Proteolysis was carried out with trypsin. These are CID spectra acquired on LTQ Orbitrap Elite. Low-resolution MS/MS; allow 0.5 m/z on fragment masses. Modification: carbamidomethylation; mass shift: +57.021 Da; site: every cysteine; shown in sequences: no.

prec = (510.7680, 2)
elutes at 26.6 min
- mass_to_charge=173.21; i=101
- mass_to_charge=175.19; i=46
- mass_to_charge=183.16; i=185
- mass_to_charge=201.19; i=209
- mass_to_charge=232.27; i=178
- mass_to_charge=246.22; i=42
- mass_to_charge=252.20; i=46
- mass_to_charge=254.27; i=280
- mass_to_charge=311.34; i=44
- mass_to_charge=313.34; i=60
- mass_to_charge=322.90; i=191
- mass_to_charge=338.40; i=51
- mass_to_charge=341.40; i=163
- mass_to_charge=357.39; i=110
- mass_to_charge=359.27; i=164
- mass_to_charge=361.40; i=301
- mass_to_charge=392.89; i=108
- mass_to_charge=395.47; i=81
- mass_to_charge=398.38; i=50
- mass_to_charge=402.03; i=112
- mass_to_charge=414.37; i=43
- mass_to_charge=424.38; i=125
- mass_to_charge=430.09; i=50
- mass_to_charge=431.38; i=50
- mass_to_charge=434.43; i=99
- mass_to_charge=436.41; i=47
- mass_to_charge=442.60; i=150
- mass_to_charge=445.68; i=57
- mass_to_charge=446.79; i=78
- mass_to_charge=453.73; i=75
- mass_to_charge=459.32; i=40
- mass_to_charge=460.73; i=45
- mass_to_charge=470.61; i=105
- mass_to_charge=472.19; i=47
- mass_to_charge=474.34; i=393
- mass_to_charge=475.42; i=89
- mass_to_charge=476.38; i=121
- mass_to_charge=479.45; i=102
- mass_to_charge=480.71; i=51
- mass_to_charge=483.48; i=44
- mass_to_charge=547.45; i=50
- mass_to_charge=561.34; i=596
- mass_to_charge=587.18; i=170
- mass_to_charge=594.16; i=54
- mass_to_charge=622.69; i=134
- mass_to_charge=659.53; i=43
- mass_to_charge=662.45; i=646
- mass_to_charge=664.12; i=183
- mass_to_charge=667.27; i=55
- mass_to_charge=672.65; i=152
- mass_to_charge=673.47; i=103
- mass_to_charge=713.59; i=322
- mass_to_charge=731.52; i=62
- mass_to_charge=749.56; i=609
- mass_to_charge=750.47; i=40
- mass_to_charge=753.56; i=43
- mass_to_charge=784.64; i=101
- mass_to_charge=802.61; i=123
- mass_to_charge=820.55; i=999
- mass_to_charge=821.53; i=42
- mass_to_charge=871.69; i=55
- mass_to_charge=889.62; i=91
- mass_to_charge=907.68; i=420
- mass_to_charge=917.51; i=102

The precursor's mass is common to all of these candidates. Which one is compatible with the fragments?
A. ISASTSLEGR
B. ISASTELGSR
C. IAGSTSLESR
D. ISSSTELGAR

A fits best. Matched b and y ions: 14 for A, 10 for B, 4 for C and 7 for D.

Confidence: firm
Fragment assignments: 175.19 is y1, 232.27 is y2, 361.40 is y3, 474.34 is y4, 561.34 is y5, 662.45 is y6, 749.56 is y7, 820.55 is y8, 907.68 is y9, 201.19 is b2, 359.27 is b4, 547.45 is b6, 322.90 is y6-H2O^2, 731.52 is y7-H2O, 183.16 is b2-H2O, 254.27 is b3-H2O, 341.40 is b4-H2O, 173.21 is a2, 475.42 is y4 13C, 750.47 is y7 13C, 821.53 is y8 13C